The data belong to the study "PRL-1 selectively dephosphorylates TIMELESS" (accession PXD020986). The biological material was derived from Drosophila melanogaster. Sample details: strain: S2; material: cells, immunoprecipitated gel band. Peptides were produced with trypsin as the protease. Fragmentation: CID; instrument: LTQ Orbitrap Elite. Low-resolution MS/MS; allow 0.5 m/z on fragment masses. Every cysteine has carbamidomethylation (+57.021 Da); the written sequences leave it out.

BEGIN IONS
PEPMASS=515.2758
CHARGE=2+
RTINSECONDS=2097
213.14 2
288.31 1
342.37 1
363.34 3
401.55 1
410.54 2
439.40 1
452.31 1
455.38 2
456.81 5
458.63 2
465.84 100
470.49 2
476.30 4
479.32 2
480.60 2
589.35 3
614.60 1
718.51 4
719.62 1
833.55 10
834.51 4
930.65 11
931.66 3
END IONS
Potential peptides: {"VPDEILSQ(deam)K": 0.95}
Error: -1.9 ppm
Measured neutral mass: 1028.537 Da
Assigned peaks: {"465.84": "y8 2+", "930.65": "y8", "833.55": "y7", "456.81": "y8-H2O 2+", "718.51": "y6", "834.51": "y7 isotope", "476.30": "y4", "363.34": "y3", "589.35": "y5", "931.66": "y8 isotope", "719.62": "y6 isotope"}